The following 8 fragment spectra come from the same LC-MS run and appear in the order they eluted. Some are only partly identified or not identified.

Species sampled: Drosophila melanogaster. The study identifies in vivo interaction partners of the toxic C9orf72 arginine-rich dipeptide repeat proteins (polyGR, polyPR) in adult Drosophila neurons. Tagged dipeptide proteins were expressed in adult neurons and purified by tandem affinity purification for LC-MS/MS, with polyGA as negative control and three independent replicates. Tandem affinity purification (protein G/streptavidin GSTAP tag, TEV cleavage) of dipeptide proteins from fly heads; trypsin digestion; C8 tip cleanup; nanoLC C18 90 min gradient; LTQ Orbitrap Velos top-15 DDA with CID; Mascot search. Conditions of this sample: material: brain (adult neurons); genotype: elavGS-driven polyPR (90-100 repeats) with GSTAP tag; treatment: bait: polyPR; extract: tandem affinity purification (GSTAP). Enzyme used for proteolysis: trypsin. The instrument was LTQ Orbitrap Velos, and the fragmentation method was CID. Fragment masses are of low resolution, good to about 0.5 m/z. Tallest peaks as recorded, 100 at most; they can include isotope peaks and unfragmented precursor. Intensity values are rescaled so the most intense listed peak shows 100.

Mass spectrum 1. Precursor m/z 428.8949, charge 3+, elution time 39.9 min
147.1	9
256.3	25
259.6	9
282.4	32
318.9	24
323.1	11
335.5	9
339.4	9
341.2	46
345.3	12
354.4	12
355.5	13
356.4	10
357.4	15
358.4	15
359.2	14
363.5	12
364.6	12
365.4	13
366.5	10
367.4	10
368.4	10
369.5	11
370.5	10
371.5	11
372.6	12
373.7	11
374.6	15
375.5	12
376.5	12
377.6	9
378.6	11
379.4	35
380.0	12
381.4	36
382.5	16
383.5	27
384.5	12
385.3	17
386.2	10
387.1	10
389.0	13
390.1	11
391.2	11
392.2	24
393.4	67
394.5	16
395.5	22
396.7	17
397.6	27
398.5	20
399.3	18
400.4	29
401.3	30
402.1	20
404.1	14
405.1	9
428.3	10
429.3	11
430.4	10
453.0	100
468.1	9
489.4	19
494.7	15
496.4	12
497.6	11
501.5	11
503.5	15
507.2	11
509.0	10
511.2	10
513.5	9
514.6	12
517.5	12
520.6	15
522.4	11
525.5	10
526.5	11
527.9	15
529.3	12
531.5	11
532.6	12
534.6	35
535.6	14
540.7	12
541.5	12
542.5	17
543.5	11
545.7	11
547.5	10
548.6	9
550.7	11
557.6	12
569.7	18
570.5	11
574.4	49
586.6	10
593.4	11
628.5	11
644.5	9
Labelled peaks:
147.1: y1
282.4: b4++
381.4: y3
453.0: b7++
534.6: b8++
Candidate sequences:
1. H(+57.02)RPDLIDYAK: doubtful, 20%
2. HRPD(+57.02)LIDYAK: doubtful, 10%
3. none of these: leaning, 70%
Localization is not certain.
Neutral mass: 1283.663 Da

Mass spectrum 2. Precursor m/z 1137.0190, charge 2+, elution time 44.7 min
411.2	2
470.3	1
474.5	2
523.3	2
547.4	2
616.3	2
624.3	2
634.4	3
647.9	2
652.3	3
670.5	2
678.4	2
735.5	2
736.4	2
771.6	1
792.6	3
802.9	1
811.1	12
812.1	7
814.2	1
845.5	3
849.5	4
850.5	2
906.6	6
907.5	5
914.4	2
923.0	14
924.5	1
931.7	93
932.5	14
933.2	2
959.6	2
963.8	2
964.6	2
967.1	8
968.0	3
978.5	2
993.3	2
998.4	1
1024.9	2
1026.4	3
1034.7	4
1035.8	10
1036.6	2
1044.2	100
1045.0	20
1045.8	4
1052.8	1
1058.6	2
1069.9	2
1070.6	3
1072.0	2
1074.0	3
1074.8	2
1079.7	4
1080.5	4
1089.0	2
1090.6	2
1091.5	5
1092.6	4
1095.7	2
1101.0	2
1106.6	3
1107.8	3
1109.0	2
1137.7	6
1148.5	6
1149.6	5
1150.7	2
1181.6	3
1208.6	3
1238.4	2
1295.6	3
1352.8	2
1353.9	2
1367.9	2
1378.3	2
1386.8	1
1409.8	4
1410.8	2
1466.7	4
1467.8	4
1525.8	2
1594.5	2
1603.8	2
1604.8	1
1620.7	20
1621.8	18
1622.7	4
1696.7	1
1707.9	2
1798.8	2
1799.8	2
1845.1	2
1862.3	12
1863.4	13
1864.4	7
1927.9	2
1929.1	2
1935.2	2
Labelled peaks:
634.4: b9-H2O
652.3: b9
678.4: y8
792.6: y10
811.1: y21++
849.5: y11
850.5: y11 iso1
906.6: y12
907.5: y12 iso1
931.7: y24++
959.6: b14-H2O
967.1: y25++
1044.2: y27++
1070.6: y28-H2O++
1079.7: y28++
1091.5: y14
1092.6: y14 iso1
1106.6: b15-H2O
1107.8: b15-H2O iso1
1148.5: y15
1149.6: y15 iso1
1181.6: b16
1295.6: y16
1352.8: y17
1353.9: y17 iso1
1409.8: y18
1410.8: y18 iso1
1466.7: y19
1467.8: y19 iso1
1620.7: y21
1621.8: y21 iso1
1707.9: y22
1798.8: b24
1799.8: b24 iso1
Candidate sequences:
1. GGAPGAPGSPGGGGFGGQGGGGGFGAGGGR selected as M+1: confident, 99%
Modifications: none
Explained intensity: 61%
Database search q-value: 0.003
Neutral mass: 2272.023 Da (M+1 peak)

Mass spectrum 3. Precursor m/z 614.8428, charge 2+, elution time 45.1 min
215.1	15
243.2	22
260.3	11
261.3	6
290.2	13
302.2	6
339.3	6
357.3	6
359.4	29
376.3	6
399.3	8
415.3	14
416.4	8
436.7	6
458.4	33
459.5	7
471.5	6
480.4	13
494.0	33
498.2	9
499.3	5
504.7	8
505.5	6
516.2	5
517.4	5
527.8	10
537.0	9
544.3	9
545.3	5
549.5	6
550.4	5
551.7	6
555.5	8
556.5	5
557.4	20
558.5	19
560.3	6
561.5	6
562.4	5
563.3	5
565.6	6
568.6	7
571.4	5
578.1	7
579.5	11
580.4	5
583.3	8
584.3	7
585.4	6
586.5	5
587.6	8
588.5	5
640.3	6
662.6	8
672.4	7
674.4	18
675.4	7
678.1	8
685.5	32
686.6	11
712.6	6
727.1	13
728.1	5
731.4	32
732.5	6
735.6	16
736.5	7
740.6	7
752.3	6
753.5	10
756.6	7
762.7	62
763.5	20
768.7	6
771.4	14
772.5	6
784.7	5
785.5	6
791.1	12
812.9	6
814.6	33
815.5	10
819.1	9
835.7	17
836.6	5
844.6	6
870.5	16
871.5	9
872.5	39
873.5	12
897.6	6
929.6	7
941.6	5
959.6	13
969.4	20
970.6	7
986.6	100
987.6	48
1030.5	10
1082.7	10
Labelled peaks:
215.1: a2
243.2: b2
260.3: y2
359.4: y3
415.3: b3
458.4: y4
459.5: y4 iso1
494.0: y8++
516.2: a4
544.3: b4
545.3: b4 iso1
557.4: y5
672.4: b5
685.5: y6
686.6: y6 iso1
771.4: b6
772.5: b6 iso1
814.6: y7
815.5: y7 iso1
870.5: b7
871.5: b7 iso1
941.6: a8
969.4: b8
970.6: b8 iso1
986.6: y8
987.6: y8 iso1
1082.7: b9
Candidate sequences:
1. LED(+57.02)EQVVVLK: leaning, 65%
2. LEDE(+57.02)QVVVLK: doubtful, 5%
3. none of these: doubtful, 30%
Localization is not certain.
Neutral mass: 1227.671 Da

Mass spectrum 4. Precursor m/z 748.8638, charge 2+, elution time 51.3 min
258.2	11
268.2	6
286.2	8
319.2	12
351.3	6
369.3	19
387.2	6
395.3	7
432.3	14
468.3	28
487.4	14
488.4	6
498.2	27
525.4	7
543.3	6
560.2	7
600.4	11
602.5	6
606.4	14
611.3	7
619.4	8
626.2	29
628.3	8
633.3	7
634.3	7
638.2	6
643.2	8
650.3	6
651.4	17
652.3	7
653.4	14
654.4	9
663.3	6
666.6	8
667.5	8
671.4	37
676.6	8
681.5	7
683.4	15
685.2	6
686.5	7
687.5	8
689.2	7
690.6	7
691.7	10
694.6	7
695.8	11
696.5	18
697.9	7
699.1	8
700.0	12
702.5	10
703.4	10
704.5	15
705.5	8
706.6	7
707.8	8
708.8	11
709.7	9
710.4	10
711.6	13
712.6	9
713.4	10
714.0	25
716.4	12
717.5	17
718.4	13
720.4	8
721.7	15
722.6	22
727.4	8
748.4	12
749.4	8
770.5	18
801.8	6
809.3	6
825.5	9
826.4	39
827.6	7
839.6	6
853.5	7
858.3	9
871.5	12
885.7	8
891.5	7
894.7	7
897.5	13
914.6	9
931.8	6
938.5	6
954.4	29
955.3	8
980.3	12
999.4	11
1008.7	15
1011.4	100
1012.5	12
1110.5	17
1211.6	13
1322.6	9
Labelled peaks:
268.2: b2-H2O
286.2: b2
387.2: b3
468.3: b4-H2O
498.2: y3
543.3: b5
600.4: b6
606.4: y11++
626.2: y4
671.4: b7
727.4: y5
770.5: b8
809.3: y6-NH3
826.4: y6
827.6: y6 iso1
853.5: b9-H2O
871.5: b9
897.5: y7
954.4: y8
955.3: y8 iso1
999.4: b10
1011.4: y9
1012.5: y9 iso1
1110.5: y10
1211.6: y11
1322.6: b12
Candidate sequences:
1. (+57.02)-DLTVGGAVTQC(+57.02)YR: tentative, 55%
2. D(+57.02)LTVGGAVTQC(+57.02)YR: doubtful, 20%
3. none of these: doubtful, 25%
Localization is not certain.
Neutral mass: 1495.713 Da

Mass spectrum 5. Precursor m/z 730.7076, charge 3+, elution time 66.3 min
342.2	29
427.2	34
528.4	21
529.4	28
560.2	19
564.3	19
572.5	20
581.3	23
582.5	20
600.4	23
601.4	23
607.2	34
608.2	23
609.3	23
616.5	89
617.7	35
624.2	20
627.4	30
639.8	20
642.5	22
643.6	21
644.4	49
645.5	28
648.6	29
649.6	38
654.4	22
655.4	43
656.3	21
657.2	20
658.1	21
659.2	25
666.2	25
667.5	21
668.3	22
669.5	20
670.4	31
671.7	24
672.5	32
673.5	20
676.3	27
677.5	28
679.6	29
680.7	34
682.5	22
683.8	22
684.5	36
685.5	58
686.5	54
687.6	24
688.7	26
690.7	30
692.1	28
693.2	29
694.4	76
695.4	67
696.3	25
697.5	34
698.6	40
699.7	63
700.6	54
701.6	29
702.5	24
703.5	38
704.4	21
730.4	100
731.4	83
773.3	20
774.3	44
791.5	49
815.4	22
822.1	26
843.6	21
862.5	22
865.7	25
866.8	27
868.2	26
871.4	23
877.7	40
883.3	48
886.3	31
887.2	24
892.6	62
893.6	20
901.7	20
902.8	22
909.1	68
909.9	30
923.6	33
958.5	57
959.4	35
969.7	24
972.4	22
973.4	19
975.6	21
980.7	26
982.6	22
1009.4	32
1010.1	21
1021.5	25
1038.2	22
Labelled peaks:
427.2: b4
528.4: b10++ or a5
529.4: y5
616.5: y11++
644.4: y6
649.6: b12++
791.5: y7
866.8: b16++
892.6: y8
893.6: y8 iso1
958.5: b9
959.4: b9 iso1
1021.5: y9
Candidate sequences:
1. AINKEGESEPLETFDAIVAR selected as M+1: confident, 98%
Modifications: none
Explained intensity: 17%
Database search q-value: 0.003
Neutral mass: 2189.101 Da (M+1 peak)

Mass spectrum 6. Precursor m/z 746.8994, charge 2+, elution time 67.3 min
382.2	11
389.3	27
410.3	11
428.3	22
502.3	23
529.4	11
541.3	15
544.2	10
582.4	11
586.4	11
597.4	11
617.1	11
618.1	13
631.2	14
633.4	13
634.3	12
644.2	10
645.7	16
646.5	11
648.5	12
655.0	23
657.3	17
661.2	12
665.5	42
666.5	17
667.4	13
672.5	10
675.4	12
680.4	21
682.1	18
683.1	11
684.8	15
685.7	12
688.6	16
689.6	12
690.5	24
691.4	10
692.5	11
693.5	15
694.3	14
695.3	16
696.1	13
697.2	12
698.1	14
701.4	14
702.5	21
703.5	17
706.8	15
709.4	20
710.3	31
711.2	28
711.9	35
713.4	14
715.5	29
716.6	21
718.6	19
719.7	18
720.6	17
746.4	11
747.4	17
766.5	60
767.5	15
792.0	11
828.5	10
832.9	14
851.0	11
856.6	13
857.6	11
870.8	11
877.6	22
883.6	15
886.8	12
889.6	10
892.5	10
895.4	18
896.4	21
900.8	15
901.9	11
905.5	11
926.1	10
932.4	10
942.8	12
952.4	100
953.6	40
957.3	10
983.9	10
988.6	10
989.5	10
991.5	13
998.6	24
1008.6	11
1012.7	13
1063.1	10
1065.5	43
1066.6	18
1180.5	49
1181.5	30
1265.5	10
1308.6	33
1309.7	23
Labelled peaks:
389.3: y3
410.3: b5-H2O
428.3: b5
502.3: y4
541.3: b6
665.5: y5
666.5: y5 iso1
709.4: b7-H2O
766.5: y6
767.5: y6 iso1
828.5: b8
952.4: y7
991.5: b9
1065.5: y8
1066.6: y8 iso1
1180.5: y9
1181.5: y9 iso1
1308.6: y11
1309.7: y11 iso1
Candidate sequences:
1. LAGADIE(+57.02)TYLLEK: fairly confident, 90%
Modifications: carbamidomethylation on E7
Precursor mass error: +1.5 ppm
Explained intensity: 32%
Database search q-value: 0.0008
Neutral mass: 1491.784 Da

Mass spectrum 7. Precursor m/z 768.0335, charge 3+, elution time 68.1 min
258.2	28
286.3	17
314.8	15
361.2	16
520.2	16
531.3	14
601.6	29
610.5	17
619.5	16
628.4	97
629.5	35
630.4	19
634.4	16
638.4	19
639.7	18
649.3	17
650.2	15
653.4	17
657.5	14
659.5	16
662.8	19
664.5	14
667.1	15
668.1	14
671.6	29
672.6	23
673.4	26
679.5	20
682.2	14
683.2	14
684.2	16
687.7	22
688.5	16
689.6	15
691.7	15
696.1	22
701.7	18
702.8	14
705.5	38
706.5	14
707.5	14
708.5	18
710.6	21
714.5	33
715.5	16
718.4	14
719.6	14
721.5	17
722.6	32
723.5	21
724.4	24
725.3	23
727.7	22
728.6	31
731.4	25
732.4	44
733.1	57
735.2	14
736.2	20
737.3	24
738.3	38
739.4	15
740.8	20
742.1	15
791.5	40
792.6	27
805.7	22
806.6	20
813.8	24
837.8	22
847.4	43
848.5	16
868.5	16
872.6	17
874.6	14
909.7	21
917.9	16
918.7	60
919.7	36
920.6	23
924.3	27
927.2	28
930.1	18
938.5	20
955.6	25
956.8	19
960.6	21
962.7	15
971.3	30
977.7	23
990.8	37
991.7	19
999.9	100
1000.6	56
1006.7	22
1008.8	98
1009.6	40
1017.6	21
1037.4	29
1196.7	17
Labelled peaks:
258.2: a2
286.3: b2
361.2: y3
520.2: b4
531.3: y5
628.4: y6
629.5: y6 iso1
634.4: b5
728.6: y14++
791.5: y7
971.3: b18++
1008.8: y19++
Candidate sequences:
1. (+57.02)-DLYANIVMSGGTTMYPGIADR: leaning, 65%
2. none of these: doubtful, 35%
Neutral mass: 2301.079 Da

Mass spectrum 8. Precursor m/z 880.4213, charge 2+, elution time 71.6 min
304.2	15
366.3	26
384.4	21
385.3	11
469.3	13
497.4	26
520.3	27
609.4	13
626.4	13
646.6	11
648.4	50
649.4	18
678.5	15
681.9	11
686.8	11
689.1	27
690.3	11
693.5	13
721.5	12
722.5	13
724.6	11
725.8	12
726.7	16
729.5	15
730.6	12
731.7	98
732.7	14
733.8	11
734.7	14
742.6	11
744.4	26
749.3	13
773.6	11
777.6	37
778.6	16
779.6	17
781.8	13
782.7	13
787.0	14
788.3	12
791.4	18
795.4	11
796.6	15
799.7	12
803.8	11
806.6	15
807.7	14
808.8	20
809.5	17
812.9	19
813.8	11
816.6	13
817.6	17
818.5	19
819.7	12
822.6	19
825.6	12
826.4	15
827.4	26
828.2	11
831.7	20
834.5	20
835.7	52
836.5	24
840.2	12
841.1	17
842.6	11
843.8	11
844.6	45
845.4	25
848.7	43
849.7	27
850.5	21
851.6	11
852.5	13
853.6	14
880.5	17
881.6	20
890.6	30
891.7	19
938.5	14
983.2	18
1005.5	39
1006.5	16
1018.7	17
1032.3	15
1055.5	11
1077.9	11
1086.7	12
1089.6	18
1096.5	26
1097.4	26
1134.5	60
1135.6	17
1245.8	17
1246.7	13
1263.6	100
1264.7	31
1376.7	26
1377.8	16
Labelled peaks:
304.2: y2
366.3: b3-H2O
384.4: b3
469.3: a4
497.4: b4
520.3: y4
609.4: b5-NH3
626.4: b5
648.4: y5
649.4: y5 iso1
689.1: y11++
777.6: y6
778.6: y6 iso1
852.5: b7-H2O
890.6: y7
891.7: y7 iso1
1005.5: y8
1006.5: y8 iso1
1134.5: y9
1135.6: y9 iso1
1263.6: y10
1264.7: y10 iso1
1376.7: y11
1377.8: y11 iso1
Candidate sequences:
1. (+27.99)-VQQIEEDLEKSEER: fairly confident, 85%
2. none of these: doubtful, 15%
Modifications: formylation on the N-terminus
Precursor mass error: +0.5 ppm
Explained intensity: 33%
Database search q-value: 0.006
Neutral mass: 1758.828 Da